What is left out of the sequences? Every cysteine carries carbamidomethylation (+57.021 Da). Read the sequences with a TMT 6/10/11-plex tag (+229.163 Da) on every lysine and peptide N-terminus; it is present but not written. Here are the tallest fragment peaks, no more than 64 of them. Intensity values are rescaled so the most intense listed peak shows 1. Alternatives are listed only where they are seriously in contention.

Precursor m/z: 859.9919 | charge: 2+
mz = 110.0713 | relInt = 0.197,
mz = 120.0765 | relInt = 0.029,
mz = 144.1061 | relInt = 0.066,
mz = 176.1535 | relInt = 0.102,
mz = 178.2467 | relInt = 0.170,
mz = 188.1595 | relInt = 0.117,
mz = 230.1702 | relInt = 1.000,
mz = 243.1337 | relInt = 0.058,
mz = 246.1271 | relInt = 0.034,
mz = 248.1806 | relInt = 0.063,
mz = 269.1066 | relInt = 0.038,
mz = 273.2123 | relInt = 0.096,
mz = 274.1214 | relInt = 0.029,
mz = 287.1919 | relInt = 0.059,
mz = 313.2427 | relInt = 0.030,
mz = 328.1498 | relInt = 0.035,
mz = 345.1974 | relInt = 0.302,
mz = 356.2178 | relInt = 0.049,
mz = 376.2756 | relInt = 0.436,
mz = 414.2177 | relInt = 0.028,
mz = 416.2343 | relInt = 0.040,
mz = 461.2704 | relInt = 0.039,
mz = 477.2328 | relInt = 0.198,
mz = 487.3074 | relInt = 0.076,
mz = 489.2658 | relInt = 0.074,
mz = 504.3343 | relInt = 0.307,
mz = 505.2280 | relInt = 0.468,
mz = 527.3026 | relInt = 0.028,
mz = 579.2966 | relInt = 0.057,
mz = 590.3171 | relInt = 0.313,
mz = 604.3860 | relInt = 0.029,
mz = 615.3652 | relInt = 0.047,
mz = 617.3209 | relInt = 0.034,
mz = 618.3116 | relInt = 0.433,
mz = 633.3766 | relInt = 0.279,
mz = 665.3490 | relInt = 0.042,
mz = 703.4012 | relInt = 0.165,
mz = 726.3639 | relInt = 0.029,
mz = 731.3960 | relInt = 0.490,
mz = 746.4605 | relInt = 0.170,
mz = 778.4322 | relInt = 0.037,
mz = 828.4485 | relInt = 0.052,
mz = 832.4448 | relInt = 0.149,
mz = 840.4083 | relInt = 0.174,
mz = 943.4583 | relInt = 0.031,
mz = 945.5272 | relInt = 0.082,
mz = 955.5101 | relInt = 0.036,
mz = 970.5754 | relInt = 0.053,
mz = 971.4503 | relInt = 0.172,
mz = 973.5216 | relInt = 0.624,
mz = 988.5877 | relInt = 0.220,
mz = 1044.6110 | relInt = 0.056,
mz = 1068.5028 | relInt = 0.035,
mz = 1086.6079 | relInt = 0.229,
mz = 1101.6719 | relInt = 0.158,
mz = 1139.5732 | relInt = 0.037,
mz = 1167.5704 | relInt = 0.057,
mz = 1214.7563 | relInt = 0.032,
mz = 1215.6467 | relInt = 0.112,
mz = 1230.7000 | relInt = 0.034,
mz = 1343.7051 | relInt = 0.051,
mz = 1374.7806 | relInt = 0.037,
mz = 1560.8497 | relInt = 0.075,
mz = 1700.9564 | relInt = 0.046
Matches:
- DCLLELIEQK (confidence 99%)
Modifications: only the fixed ones; Chemical formula: C70[13C]8H133N15[15N]2O23S; Monoisotopic mass: 1717.9690 Da; Error: +0.1 ppm; Bonds covered: 8 of 9; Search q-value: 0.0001; Protein: Queuosine 5'-phosphate N-glycosylase/hydrolase (QNG1, Q5T6V5); Residues: 291-300; Taxon: Homo sapiens; Neutral mass: 1717.969 Da
Fragment ions:
230.1702,tag ion
973.5216,b(6)
731.3960,b(4)
505.2280,b(2)
376.2756,y(1)
618.3116,b(3)
590.3171,a(3)
504.3343,y(2)
345.1974,b(1)
633.3766,y(3)
1086.6079,b(7)
988.5877,y(6)
477.2328,a(2)
746.4605,y(4)
703.4012,a(4)
1101.6719,y(7)
1215.6467,b(8)
945.5272,a(6)
487.3074,y(2)-NH3
243.1337,LE internal
970.5754,y(6)-H2O
1343.7051,b(9)
356.2178,LLE internal
615.3652,y(3)-H2O
1374.7806,y(9)
955.5101,b(6)-H2O
246.1271,CL-CO internal
1214.7563,y(8)
274.1214,CL internal

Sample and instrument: The sample originates from Homo sapiens. Digestion: trypsin. What were the spectra measured on? Q Exactive.